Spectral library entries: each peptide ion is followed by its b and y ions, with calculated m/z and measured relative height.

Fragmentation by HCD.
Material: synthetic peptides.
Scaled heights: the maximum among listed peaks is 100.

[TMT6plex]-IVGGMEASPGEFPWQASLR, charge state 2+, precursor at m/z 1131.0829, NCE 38
175.12: I = 24 <y1+>
288.20: I = 5 <y2+>
343.25: I = 100 <b1+>
375.24: I = 9 <y3+>
442.32: I = 47 <b2+>
446.27: I = 12 <y4+>
499.34: I = 19 <b3+>
556.37: I = 24 <b4+>
574.33: I = 4 <y5+>
687.41: I = 21 <b5+>
816.45: I = 40 <b6+>
857.46: I = 28 <y7+>
887.49: I = 30 <b7+>
974.52: I = 39 <b8+>
1004.53: I = 27 <y8+>
1128.59: I = 4 <b10+>
1190.60: I = 4 <y10+>
1257.63: I = 16 <b11+>
1287.65: I = 40 <y11+>
1374.68: I = 15 <y12+>
1404.70: I = 9 <b12+>
1445.72: I = 17 <y13+>
1819.84: I = 9 <y17+>
1918.91: I = 8 <y18+>

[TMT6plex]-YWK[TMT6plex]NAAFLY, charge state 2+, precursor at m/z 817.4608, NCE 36
182.08: I = 2 <y1+>
295.17: I = 3 <y2+>
393.23: I = 13 <b1+>
525.81: I = 20 <b4++>
561.33: I = 55 <b5++>
579.31: I = 6 <b2+>
596.85: I = 100 <b6++>
670.38: I = 69 <b7++>
726.92: I = 18 <b8++>
1050.61: I = 6 <b4+>
1055.61: I = 4 <y7+>
1121.65: I = 6 <b5+>
1192.69: I = 7 <b6+>
1241.69: I = 5 <y8+>
1339.76: I = 3 <b7+>

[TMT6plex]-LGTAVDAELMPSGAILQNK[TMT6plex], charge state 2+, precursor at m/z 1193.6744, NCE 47
343.25: I = 60 <b1+>
376.28: I = 34 <y1+>
400.28: I = 57 <b2+>
490.32: I = 30 <y2+>
501.32: I = 81 <b3+>
572.36: I = 74 <b4+>
618.38: I = 17 <y3+>
671.43: I = 26 <b5+>
731.46: I = 12 <y4+>
786.46: I = 100 <b6+>
844.55: I = 2 <y5+>
857.49: I = 28 <b7+>
986.54: I = 47 <b8+>
1099.62: I = 9 <b9+>
1156.69: I = 3 <y9+>
1230.66: I = 2 <b10+>

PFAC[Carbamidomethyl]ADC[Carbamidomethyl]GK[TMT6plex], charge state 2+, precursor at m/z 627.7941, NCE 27
245.13: I = 69 <b2+>
316.17: I = 76 <b3+>
376.28: I = 49 <y1+>
433.30: I = 82 <y2+>
470.21: I = 34 <y6++>
476.20: I = 32 <b4+>
505.73: I = 42 <y7++>
547.23: I = 25 <b5+>
579.27: I = 31 <y8++>
593.33: I = 84 <y3+>
662.26: I = 30 <b6+>
708.35: I = 91 <y4+>
779.39: I = 88 <y5+>
939.42: I = 80 <y6+>
1010.46: I = 100 <y7+>

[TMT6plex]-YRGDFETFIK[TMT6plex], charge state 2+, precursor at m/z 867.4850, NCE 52
376.28: I = 67 <y1+>
393.23: I = 100 <b1+>
489.36: I = 11 <y2+>
549.33: I = 30 <b2+>
606.36: I = 17 <b3+>
721.38: I = 52 <b4+>
868.45: I = 4 <b5+>
997.49: I = 7 <b6+>

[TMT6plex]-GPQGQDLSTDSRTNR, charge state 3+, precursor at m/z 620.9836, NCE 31
317.17: I = 100 <y5++>
525.27: I = 75 <y9++>
812.41: I = 50 <b6+>
843.92: I = 12 <b14++>
1228.60: I = 25 <b10+>

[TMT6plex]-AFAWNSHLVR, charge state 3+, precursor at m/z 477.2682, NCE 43
175.12: I = 83 <y1+>
262.67: I = 9 <y4++>
274.19: I = 22 <y2+>
301.21: I = 64 <b1+>
387.27: I = 42 <y3+>
448.28: I = 100 <b2+>
519.31: I = 84 <b3+>
524.33: I = 17 <y4+>
611.36: I = 19 <y5+>
628.34: I = 10 <b9++>
705.39: I = 9 <b4+>
725.41: I = 11 <y6+>
819.44: I = 7 <b5+>

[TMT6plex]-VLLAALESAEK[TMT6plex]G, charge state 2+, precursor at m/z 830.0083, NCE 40
329.24: I = 100 <b1+>
433.30: I = 24 <y2+>
442.32: I = 92 <b2+>
555.41: I = 59 <b3+>
562.34: I = 14 <y3+>
626.44: I = 50 <b4+>
633.38: I = 17 <y4+>
697.48: I = 36 <b5+>
720.41: I = 20 <y5+>
810.57: I = 14 <b6+>
849.45: I = 20 <y6+>
939.61: I = 10 <b7+>
962.54: I = 18 <y7+>
1026.64: I = 10 <b8+>
1033.57: I = 25 <y8+>
1104.61: I = 17 <y9+>
1217.69: I = 13 <y10+>
1330.78: I = 9 <y11+>

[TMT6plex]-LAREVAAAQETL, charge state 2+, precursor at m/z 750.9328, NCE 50
132.10: I = 53 <y1+>
233.15: I = 31 <y2+>
343.25: I = 100 <b1+>
414.29: I = 75 <b2+>
435.27: I = 75 <b6++>
470.79: I = 67 <b7++>
506.31: I = 17 <b8++>
570.34: I = 8 <b9++>
570.39: I = 14 <b3+>
699.44: I = 22 <b4+>
798.50: I = 19 <b5+>
869.54: I = 31 <b6+>
940.58: I = 33 <b7+>
1011.61: I = 19 <b8+>
1139.67: I = 6 <b9+>

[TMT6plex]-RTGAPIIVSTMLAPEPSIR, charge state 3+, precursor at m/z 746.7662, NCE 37
175.12: I = 43 <y1+>
236.65: I = 1 <y4++>
272.67: I = 3 <b3++>
288.20: I = 7 <y2+>
308.19: I = 9 <b4++>
349.70: I = 3 <y6++>
356.72: I = 61 <b5++>
375.24: I = 3 <y3+>
386.27: I = 5 <b1+>
413.26: I = 70 <b6++>
469.80: I = 84 <b7++>
472.29: I = 100 <y4+>
487.32: I = 1 <b2+>
519.34: I = 44 <b8++>
544.34: I = 3 <b3+>
562.85: I = 21 <b9++>
601.33: I = 6 <y5+>
613.38: I = 11 <b10++>
678.90: I = 2 <b11++>
698.38: I = 68 <y6+>
712.43: I = 6 <b5+>
735.44: I = 3 <b12++>
769.42: I = 42 <y7+>
825.51: I = 48 <b6+>
882.50: I = 33 <y8+>
938.60: I = 28 <b7+>
1013.54: I = 16 <y9+>
1037.67: I = 4 <b8+>
1114.59: I = 13 <y10+>
1124.70: I = 3 <b9+>
1201.62: I = 24 <y11+>
1225.75: I = 5 <b10+>
1300.69: I = 11 <y12+>
1356.79: I = 3 <b11+>
1413.78: I = 2 <y13+>

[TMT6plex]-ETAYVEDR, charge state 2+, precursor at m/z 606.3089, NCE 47
175.12: I = 100 <y1+>
290.15: I = 39 <y2+>
359.21: I = 24 <b1+>
419.19: I = 6 <y3+>
460.26: I = 27 <b2+>
518.26: I = 5 <y4+>
531.30: I = 58 <b3+>
681.32: I = 4 <y5+>
694.36: I = 34 <b4+>
752.36: I = 4 <y6+>
793.43: I = 5 <b5+>
853.41: I = 7 <y7+>
922.47: I = 1 <b6+>